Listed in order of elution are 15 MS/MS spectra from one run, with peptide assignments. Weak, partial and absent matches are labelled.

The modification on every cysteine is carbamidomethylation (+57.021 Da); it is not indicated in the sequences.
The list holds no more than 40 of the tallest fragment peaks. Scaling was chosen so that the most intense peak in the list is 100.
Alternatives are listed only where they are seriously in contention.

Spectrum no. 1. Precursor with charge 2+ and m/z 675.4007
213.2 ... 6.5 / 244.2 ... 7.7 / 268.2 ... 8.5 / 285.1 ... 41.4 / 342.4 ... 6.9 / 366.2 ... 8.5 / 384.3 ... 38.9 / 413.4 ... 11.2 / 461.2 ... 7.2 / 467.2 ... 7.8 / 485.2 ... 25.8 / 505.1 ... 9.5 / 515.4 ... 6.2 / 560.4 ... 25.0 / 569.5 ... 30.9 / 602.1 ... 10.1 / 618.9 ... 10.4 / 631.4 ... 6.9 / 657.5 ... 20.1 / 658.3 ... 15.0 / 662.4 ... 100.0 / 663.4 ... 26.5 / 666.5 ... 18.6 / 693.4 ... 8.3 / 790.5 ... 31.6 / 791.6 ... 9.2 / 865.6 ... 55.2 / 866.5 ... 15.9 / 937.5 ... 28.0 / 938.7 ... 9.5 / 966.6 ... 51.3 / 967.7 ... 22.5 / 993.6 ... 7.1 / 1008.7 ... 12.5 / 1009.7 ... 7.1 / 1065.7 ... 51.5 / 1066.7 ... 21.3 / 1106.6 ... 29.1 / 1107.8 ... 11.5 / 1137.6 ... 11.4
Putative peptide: FHVTPGGVVVIPK (near certain, 99%)
Bond coverage: 6 of 12
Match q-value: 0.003
Neutral mass: 1348.787 Da
Stretches of unproven order: P5-V10, P12-K13
Assigned peaks:
* 244.2 = y2 +PK
* 865.6 = y9
* 966.6 = y10 +T
* 1065.7 = y11 +V
* 602.1 = y12(2+) +H
* 285.1 = b2 +FH
* 384.3 = b3 +V
* 485.2 = b4 +T
* 993.6 = b10
* 1106.6 = b11 +I
* 366.2 = b3-H2O
* 467.2 = b4-H2O
* 666.5 = prec-H2O(2+)
* 866.5 = y9 iso1
* 967.7 = y10 iso1
* 1066.7 = y11 iso1
* 1107.8 = b11 iso1

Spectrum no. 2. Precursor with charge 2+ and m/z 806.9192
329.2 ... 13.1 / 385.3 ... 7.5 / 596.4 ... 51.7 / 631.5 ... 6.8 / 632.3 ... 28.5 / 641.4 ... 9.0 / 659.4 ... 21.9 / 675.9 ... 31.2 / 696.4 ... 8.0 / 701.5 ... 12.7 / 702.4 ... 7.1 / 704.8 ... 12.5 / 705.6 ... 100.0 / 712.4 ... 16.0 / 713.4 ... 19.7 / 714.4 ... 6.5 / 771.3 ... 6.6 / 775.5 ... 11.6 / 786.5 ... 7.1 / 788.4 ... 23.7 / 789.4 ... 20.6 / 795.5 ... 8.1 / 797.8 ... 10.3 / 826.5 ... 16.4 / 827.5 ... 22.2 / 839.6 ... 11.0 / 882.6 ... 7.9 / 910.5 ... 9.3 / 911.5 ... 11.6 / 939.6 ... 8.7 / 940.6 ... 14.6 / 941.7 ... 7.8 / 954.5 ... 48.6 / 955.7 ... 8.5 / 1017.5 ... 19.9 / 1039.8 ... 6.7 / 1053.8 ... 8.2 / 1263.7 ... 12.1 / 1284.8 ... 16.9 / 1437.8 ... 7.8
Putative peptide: YVSPLVN[Deamidated]GADPGLPGR (very likely, 85%); or something unlisted (long shot, 15%)
Bond coverage: 7 of 15
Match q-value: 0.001
Neutral mass: 1611.824 Da
Stretches of unproven order: Y1-V2, P4-L5, G8-D10, P11-L13, P14-R16
Assigned peaks:
* 329.2 = y3 +PGR
* 596.4 = y6 +PGL
* 839.6 = y9 +GAD
* 954.5 = y10 +N[Deamidated]
* 1053.8 = y11 +V
* 1263.7 = y13 +PL
* 632.3 = y13(2+)
* 675.9 = y14(2+) +S
* 659.4 = b6
* 1017.5 = b10
* 1284.8 = b13 +PGL
* 641.4 = b6-H2O
* 631.5 = a6
* 797.8 = prec-H2O(2+)
* 955.7 = y10 iso1

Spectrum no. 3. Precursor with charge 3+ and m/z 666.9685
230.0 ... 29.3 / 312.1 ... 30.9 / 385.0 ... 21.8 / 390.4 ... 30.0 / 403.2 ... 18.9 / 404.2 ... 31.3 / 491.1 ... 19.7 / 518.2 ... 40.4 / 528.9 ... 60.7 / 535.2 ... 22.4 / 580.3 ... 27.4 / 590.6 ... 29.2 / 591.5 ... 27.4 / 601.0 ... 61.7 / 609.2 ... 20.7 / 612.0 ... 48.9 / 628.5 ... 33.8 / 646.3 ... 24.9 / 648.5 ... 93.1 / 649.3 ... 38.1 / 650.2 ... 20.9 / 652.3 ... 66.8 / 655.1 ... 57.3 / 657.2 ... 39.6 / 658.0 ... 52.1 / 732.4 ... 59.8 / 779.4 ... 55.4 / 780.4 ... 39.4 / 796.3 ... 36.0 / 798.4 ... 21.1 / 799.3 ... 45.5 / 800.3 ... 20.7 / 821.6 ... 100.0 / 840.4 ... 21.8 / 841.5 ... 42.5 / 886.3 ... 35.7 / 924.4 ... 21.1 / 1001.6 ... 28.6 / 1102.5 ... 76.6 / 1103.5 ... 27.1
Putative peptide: QYEDLHSMAQDTANTFK (very likely, 85%); or something unlisted (long shot, 15%)
Bond coverage: 4 of 16
Neutral mass: 1997.884 Da
Stretches of unproven order: Q1-D4, L5-A9, D11-T12, A13-K17
Assigned peaks:
* 580.3 = y5
* 796.3 = y7 +DT
* 924.4 = y8 +Q
* 732.4 = y13(2+)
* 403.2 = b3-H2O

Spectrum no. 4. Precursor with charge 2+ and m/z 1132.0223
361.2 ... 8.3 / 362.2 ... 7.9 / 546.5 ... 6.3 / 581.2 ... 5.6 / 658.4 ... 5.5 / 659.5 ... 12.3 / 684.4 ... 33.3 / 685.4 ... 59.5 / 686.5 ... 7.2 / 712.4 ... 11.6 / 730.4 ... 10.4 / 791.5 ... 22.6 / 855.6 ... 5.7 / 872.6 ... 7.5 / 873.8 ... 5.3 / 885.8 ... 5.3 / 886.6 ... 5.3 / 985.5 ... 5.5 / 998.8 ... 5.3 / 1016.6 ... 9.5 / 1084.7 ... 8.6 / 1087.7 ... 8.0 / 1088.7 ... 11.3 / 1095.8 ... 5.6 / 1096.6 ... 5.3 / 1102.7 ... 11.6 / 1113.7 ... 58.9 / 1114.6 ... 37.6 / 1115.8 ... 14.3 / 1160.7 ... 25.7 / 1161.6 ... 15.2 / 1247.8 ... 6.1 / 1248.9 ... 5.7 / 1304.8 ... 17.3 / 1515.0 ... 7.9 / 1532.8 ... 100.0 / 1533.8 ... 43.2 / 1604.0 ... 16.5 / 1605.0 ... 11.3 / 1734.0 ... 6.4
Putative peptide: IALMTEAPMGSPASAECVEAAR at M+1 (toss-up, 60%); or something unlisted (toss-up, 40%)
Neutral mass: 2262.030 Da (M+1 peak)
Assigned peaks:
* 1160.7 = y11
* 581.2 = y11(2+)
* 1247.8 = y12 +S
* 1304.8 = y13 +G
* 1532.8 = y15 +PM
* 1604.0 = y16 +A
* 659.5 = b6
* 730.4 = b7 +A
* 1102.7 = b11
* 712.4 = b7-H2O
* 1084.7 = b11-H2O
* 1161.6 = y11 iso1
* 1248.9 = y12 iso1
* 1533.8 = y15 iso1
* 1605.0 = y16 iso1

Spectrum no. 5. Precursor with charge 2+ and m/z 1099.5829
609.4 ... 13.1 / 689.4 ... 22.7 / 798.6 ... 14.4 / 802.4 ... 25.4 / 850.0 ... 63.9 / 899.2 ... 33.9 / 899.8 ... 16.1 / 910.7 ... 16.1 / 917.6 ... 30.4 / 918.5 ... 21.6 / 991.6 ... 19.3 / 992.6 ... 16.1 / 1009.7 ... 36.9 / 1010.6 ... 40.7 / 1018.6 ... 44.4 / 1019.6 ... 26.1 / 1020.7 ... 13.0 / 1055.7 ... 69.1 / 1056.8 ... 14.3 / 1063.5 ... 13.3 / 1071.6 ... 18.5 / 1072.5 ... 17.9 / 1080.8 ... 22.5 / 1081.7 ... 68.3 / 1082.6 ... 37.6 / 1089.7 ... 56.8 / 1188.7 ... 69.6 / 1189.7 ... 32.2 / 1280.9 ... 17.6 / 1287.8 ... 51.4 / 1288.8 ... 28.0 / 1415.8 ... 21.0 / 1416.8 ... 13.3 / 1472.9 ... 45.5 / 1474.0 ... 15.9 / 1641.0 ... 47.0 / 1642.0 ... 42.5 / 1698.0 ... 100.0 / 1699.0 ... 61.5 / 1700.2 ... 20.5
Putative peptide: LSEAVGPAGQVVATDINDEALK at M+1 (near certain, 99%)
Bond coverage: 12 of 21
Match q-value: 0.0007
Neutral mass: 2197.151 Da (M+1 peak)
Stretches of unproven order: L1-A4, P7-A8, N17-K22
Assigned peaks:
* 689.4 = y6
* 802.4 = y7 +I
* 917.6 = y8 +D
* 1018.6 = y9 +T
* 1089.7 = y10 +A
* 1188.7 = y11 +V
* 1287.8 = y12 +V
* 1415.8 = y13 +Q
* 1472.9 = y14 +G
* 1641.0 = y16 +PA
* 1698.0 = y17 +G
* 899.2 = y18(2+) +V
* 910.7 = b10
* 1009.7 = b11 +V
* 1280.9 = b14 +VAT
* 1071.6 = y10-H2O
* 991.6 = b11-H2O
* 1080.8 = a12
* 918.5 = y8 iso1
* 1019.6 = y9 iso1
* 1189.7 = y11 iso1
* 1288.8 = y12 iso1
* 1416.8 = y13 iso1
* 1474.0 = y14 iso1
* 1642.0 = y16 iso1
* 1699.0 = y17 iso1

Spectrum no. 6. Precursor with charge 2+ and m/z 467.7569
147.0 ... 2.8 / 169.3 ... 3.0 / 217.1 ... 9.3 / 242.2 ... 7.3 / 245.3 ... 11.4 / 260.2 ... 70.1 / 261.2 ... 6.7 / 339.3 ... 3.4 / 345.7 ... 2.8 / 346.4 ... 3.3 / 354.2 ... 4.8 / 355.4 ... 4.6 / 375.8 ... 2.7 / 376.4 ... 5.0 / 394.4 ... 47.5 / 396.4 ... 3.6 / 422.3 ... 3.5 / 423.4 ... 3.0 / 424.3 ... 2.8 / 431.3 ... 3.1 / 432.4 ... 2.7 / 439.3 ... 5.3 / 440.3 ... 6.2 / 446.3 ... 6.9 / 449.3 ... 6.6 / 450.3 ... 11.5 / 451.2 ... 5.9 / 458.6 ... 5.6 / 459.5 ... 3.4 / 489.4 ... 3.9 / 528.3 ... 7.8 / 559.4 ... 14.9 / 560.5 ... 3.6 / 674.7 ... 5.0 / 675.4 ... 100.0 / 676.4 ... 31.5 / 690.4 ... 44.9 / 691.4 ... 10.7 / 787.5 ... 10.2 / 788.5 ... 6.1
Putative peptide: FPMLADIK (toss-up, 50%); or FPMLADLK (toss-up, 50%)
Leucine and isoleucine cannot be told apart here.
Neutral mass: 933.499 Da
Assigned peaks (best match):
* 260.2 = y2 +IK
* 446.3 = y4 +AD
* 559.4 = y5 +L
* 690.4 = y6 +M
* 345.7 = y6(2+)
* 787.5 = y7 +P
* 394.4 = y7(2+)
* 245.3 = b2 +FP
* 489.4 = b4 +ML
* 675.4 = b6 +AD
* 788.5 = b7 +I
* 242.2 = y2-H2O
* 217.1 = a2
* 676.4 = b6 iso1
* 691.4 = y6 iso1

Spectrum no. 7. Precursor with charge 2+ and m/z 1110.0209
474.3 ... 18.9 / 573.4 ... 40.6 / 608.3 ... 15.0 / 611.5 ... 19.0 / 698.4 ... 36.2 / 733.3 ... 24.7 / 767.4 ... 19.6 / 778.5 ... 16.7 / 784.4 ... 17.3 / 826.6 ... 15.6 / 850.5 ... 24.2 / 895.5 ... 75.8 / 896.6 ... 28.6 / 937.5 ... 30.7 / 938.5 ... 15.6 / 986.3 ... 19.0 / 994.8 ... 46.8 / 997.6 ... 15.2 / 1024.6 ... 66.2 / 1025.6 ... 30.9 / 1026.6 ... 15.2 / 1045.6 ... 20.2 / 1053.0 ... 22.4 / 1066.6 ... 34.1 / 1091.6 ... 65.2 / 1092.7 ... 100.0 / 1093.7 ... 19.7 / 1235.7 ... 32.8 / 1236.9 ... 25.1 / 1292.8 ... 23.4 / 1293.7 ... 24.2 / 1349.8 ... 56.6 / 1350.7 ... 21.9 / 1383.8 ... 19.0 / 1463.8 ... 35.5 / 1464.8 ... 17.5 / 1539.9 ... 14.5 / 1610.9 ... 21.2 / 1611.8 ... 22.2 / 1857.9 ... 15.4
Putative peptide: DDTLYFNGGPNPTQSHLWR at M+1 (very likely, 90%); or DDTLYFN[Deamidated]GGPNPTQSHLWR (long shot, 5%)
Either deamidation, or the instrument picked a heavier isotope.
Bond coverage: 12 of 18
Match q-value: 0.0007
Neutral mass: 2218.027 Da (M+1 peak)
Stretches of unproven order: T3-Y5, P10-N11, P12-T13, W18-R19
Assigned peaks (best match):
* 474.3 = y3 +LWR
* 611.5 = y4 +H
* 698.4 = y5 +S
* 826.6 = y6 +Q
* 1024.6 = y8 +PT
* 1235.7 = y10 +PN
* 1292.8 = y11 +G
* 1349.8 = y12 +G
* 1463.8 = y13 +N
* 1610.9 = y14 +F
* 994.8 = y17(2+) +TLY
* 608.3 = b5
* 1857.9 = b17
* 1025.6 = y8 iso1
* 1350.7 = y12 iso1
* 1464.8 = y13 iso1
* 1611.8 = y14 iso1

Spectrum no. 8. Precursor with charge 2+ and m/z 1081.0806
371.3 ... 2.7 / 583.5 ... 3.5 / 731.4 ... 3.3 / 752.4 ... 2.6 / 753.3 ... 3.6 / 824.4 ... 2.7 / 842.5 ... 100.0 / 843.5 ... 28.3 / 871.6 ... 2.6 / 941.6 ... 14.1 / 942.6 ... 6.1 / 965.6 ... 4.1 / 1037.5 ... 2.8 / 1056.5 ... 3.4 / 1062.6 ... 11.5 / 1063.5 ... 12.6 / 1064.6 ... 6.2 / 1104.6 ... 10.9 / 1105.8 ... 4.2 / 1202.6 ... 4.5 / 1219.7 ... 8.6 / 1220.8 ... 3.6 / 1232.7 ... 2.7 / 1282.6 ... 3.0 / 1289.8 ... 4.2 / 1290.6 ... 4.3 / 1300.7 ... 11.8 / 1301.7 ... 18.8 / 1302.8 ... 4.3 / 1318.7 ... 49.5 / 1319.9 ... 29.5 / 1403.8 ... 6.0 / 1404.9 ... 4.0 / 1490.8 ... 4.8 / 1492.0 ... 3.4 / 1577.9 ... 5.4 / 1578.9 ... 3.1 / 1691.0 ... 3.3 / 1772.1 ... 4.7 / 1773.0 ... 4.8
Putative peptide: VSALVLSSNGQYVPQEVELK at M+1 (near certain, 99%)
Bond coverage: 9 of 19
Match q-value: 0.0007
Neutral mass: 2160.147 Da (M+1 peak)
Stretches of unproven order: V1-V5, P14-K20
Assigned peaks:
* 842.5 = y7
* 941.6 = y8 +V
* 1104.6 = y9 +Y
* 1232.7 = y10 +Q
* 1289.8 = y11 +G
* 1403.8 = y12 +N
* 1490.8 = y13 +S
* 1577.9 = y14 +S
* 1691.0 = y15 +L
* 583.5 = b6
* 871.6 = b9 +SSN
* 1056.5 = b11 +GQ
* 1219.7 = b12 +Y
* 1318.7 = b13 +V
* 824.4 = y7-H2O
* 1202.6 = b12-NH3
* 1300.7 = b13-H2O
* 1301.7 = b13-NH3
* 942.6 = y8 iso1
* 1105.8 = y9 iso1
* 1220.8 = b12 iso1
* 1302.8 = b13-NH3 iso1
* 1319.9 = b13 iso1
* 1404.9 = y12 iso1
* 1578.9 = y14 iso1

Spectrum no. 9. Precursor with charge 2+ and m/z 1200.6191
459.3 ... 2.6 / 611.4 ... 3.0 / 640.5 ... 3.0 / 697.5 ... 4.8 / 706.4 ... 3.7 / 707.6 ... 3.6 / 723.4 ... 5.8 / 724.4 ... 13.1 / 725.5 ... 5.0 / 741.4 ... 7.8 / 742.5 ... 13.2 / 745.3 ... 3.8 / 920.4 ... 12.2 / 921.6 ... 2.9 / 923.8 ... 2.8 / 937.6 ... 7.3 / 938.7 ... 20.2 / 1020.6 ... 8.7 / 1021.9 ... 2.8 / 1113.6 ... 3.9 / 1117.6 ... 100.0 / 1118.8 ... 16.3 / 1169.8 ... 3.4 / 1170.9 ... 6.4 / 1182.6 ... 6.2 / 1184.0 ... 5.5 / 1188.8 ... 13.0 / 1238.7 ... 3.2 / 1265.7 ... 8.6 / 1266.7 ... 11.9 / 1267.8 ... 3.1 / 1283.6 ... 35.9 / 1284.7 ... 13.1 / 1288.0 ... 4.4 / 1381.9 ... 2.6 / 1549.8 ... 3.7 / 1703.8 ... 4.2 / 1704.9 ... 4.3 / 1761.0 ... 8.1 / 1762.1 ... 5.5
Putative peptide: LLALDNPNFDVAPPPEPQVPEK (very likely, 90%)
Bond coverage: 8 of 21
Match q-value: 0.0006
Neutral mass: 2399.224 Da
Stretches of unproven order: L1-N6, P7-N8, F9-D10, P15-E16, P17-K22
Assigned peaks:
* 697.5 = y6
* 923.8 = y8 +PE
* 1020.6 = y9 +P
* 1117.6 = y10 +P
* 1188.8 = y11 +A
* 1549.8 = y14 +FDV
* 1761.0 = y16 +PN
* 640.5 = b6
* 1113.6 = b10
* 1283.6 = b12 +VA
* 1703.8 = b16
* 1170.9 = y11-H2O
* 1265.7 = b12-H2O
* 1266.7 = b12-NH3
* 1118.8 = y10 iso1
* 1267.8 = b12-NH3 iso1
* 1284.7 = b12 iso1
* 1704.9 = b16 iso1
* 1762.1 = y16 iso1

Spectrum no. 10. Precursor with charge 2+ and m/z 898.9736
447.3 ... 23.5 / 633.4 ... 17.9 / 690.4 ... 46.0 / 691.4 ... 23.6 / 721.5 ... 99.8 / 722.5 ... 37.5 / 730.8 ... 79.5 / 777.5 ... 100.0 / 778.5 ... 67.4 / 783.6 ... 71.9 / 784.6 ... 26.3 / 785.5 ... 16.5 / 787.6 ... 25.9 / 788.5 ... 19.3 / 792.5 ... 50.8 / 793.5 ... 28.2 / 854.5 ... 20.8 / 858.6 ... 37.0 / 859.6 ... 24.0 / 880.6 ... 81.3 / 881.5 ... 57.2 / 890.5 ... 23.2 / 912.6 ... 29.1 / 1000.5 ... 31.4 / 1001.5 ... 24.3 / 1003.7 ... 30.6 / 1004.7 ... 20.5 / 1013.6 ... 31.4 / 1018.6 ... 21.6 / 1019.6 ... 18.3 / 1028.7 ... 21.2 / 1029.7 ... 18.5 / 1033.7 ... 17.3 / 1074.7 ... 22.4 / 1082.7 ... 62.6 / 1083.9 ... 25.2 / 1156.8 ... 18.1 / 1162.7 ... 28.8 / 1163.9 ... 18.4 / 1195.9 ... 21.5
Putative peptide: GFMPTVEQLAPHLGAAR at M+2 (likely, 80%); or something unlisted (long shot, 20%)
Neutral mass: 1795.933 Da (M+2 peak)
Assigned peaks:
* 721.5 = y7
* 792.5 = y8 +A
* 1033.7 = y10 +QL
* 1162.7 = y11 +E
* 730.8 = y14(2+) +PTV
* 633.4 = b6
* 890.5 = b8 +EQ
* 1003.7 = b9 +L
* 1074.7 = b10 +A
* 722.5 = y7 iso1
* 793.5 = y8 iso1
* 1004.7 = b9 iso1
* 1163.9 = y11 iso1

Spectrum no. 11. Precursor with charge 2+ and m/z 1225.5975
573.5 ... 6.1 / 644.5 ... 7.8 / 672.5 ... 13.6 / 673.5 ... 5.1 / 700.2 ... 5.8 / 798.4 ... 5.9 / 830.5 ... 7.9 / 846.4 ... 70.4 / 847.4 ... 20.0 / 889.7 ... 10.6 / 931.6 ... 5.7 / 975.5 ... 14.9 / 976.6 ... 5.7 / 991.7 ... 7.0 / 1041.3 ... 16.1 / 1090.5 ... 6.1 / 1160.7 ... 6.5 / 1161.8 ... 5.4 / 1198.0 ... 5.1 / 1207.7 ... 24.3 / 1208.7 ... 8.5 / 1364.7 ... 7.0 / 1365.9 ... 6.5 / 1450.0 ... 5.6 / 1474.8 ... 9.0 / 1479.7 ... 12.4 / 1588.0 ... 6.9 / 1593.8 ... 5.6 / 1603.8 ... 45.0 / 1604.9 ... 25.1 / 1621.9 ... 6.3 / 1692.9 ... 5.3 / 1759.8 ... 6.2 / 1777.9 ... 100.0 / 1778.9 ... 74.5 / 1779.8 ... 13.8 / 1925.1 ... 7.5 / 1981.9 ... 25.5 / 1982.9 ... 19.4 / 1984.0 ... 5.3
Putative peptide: GLVVVGFPSNDFGGQEPGSSEEIK at M+1 (very likely, 90%)
Bond coverage: 11 of 23
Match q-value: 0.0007
Neutral mass: 2449.180 Da (M+1 peak)
Stretches of unproven order: G1-V3, P8-S9, F12-G13, G14-Q15, P17-K24
Assigned peaks:
* 846.4 = y8
* 975.5 = y9 +E
* 1160.7 = y11 +GQ
* 1364.7 = y13 +FG
* 1479.7 = y14 +D
* 1593.8 = y15 +N
* 1777.9 = y17 +PS
* 889.7 = y17(2+)
* 1925.1 = y18 +F
* 1981.9 = y19 +G
* 991.7 = y19(2+)
* 1041.3 = y20(2+) +V
* 1090.5 = y21(2+) +V
* 672.5 = b7
* 1474.8 = b15
* 1603.8 = b16 +E
* 1759.8 = y17-H2O
* 644.5 = a7
* 673.5 = b7 iso1
* 847.4 = y8 iso1
* 976.6 = y9 iso1
* 1161.8 = y11 iso1
* 1365.9 = y13 iso1
* 1604.9 = b16 iso1
* 1778.9 = y17 iso1
* 1982.9 = y19 iso1

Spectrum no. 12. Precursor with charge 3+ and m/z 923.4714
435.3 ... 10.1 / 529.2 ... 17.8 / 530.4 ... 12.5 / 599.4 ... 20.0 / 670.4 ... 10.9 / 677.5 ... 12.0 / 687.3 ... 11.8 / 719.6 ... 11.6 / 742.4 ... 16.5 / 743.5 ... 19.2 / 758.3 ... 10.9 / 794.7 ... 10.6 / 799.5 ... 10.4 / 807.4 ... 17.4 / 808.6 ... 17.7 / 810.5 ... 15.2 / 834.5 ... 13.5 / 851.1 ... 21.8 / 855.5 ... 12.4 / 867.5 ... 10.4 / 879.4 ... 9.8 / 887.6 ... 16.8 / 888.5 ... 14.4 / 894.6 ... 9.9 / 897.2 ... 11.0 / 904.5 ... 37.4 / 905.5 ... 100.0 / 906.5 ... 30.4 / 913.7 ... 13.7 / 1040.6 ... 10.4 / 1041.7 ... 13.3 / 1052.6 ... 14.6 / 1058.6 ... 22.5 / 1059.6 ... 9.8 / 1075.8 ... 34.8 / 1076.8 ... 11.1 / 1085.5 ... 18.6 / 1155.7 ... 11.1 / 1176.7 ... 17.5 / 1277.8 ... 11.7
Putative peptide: VPPQTPFDVATTNDIIGGNSGSPLVDR at M+1 (toss-up, 45%); or VPPQTPFDVATTNDIIGGN[Deamidated]SGSPLVDR (long shot, 5%); or VPPQTPFDVATTN[Deamidated]DIIGGNSGSPLVDR (long shot, 5%); or something unlisted (toss-up, 45%)
Either deamidation, or the instrument picked a heavier isotope.
Neutral mass: 2767.392 Da (M+1 peak)
Assigned peaks (best match):
* 599.4 = y5
* 743.5 = y7 +GS
* 1058.6 = y11
* 1052.6 = b10
* 742.4 = b14(2+)
* 855.5 = b16(2+) +II
* 1085.5 = b22(2+)
* 1040.6 = y11-H2O
* 1041.7 = b21(2+) or y11-NH3
* 1059.6 = y11 iso1

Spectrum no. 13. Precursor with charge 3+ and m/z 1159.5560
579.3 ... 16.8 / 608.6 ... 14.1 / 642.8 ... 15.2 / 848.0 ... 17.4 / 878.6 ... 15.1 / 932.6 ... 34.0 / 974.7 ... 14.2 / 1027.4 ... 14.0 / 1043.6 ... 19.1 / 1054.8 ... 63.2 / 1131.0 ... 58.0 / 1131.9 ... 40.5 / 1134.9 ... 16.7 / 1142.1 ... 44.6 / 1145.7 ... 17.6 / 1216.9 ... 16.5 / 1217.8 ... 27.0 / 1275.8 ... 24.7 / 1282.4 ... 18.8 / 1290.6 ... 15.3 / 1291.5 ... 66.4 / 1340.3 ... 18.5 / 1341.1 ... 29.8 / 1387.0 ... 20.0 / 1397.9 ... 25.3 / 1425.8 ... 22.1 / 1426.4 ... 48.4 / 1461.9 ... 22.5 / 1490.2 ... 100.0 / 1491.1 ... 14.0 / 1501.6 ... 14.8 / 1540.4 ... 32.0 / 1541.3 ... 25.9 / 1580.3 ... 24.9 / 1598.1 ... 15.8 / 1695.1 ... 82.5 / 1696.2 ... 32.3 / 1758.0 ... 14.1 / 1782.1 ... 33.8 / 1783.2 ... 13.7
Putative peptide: AVLLTGAGNVFTAGNDIGDFMEHPPAGEDSAVFR at M+1 (toss-up, 50%); or AVLLTGAGNVFTAGN[Deamidated]DIGDFMEHPPAGEDSAVFR (long shot, 15%); or AVLLTGAGN[Deamidated]VFTAGNDIGDFMEHPPAGEDSAVFR (long shot, 10%); or something unlisted (long shot, 25%)
Neutral mass: 3475.646 Da (M+1 peak)
Assigned peaks (best match):
* 579.3 = y5
* 1145.7 = y11
* 1131.0 = y21(2+)
* 1216.9 = y23(2+) +TA
* 1290.6 = y24(2+) +F
* 1340.3 = y25(2+) +V
* 1425.8 = y27(2+) +GN
* 974.7 = y28(3+) +A
* 1540.4 = y30(2+) +TG
* 1027.4 = y30(3+)
* 1043.6 = b11
* 1387.0 = b15
* 878.6 = b10-H2O
* 608.6 = b13(2+) or b7-H2O

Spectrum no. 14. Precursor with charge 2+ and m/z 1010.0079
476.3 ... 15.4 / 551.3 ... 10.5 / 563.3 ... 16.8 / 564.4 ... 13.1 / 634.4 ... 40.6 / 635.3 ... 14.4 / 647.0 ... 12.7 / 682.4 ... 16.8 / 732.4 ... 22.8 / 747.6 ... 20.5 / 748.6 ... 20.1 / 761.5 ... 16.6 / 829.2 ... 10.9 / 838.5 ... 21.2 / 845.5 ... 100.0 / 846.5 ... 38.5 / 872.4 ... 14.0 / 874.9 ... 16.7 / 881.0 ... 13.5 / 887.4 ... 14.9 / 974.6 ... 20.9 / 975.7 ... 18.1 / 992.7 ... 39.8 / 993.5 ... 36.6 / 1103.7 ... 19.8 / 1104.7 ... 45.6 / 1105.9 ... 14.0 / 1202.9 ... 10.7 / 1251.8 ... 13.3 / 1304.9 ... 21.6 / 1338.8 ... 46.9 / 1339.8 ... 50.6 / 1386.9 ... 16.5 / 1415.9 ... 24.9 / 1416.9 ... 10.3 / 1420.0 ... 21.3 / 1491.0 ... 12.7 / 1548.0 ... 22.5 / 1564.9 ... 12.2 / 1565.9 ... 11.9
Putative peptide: ASADQGADTVEQVIASTLSR (very likely, 90%)
Bond coverage: 7 of 19
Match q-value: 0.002
Neutral mass: 2018.001 Da
Stretches of unproven order: A1-T9, Q12-V13, T17-R20
Assigned peaks:
* 476.3 = y4
* 563.3 = y5 +S
* 634.4 = y6 +A
* 747.6 = y7 +I
* 974.6 = y9 +QV
* 1103.7 = y10 +E
* 1202.9 = y11 +V
* 635.3 = y6 iso1

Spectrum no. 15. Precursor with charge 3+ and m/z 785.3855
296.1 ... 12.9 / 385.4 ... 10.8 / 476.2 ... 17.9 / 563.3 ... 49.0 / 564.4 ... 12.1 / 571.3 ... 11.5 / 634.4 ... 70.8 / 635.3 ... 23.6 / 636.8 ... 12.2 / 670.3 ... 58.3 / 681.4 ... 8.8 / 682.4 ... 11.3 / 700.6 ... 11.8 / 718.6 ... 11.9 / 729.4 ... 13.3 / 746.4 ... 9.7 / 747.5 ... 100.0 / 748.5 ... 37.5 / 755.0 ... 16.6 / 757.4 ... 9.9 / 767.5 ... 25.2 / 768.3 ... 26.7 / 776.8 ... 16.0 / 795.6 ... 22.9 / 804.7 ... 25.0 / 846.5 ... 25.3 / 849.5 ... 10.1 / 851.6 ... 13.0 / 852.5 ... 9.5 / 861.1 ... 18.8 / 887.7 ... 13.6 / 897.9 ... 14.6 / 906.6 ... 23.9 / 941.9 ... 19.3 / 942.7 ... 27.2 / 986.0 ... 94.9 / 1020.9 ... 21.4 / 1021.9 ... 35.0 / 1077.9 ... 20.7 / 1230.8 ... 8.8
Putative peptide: EALASADQGADTVEQVIASTLSR + a sodium ion in place of a proton (+21.982 Da) (site open) (toss-up, 40%); or something unlisted (toss-up, 60%)
Neutral mass: 2353.135 Da
Assigned peaks:
* 476.2 = y4
* 563.3 = y5 +S
* 634.4 = y6 +A
* 747.5 = y7 +I
* 846.5 = y8 +V
* 906.6 = y17(2+)
* 941.9 = y18(2+) +A
* 1020.9 = y20(2+) +AS
* 1077.9 = y21(2+) +L
* 755.0 = b15(2+)
* 804.7 = b16(2+) +V
* 861.1 = b17(2+) +I
* 729.4 = y7-H2O
* 296.1 = b3-H2O
* 768.3 = b8-H2O
* 795.6 = b16-H2O(2+)
* 564.4 = y5 iso1
* 635.3 = y6 iso1
* 748.5 = y7 iso1

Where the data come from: Sample species: Myxococcus xanthus DK 1622. Proteomics of Myxococcus xanthus colony boundaries formed between wild-type DK1622 and the incompatible immunity mutant ΔMXAN_0049 on agar plates. Cells from the boundary zone are compared with cells from non-boundary interaction zones (DK1622 against DK1622 and ΔMXAN_0049 against ΔMXAN_0049), with three biological replicates each. Conditions of this sample: strain: DK1622; material: colony cells from interaction zone; medium: CTT agar (1.5%); pairing: wild type with wild type (non-boundary); genotype: wild type. The digest was prepared with trypsin. The instrument was LTQ Orbitrap Velos, and the fragmentation method was CID. Expect fragment mass errors of up to 0.5 m/z.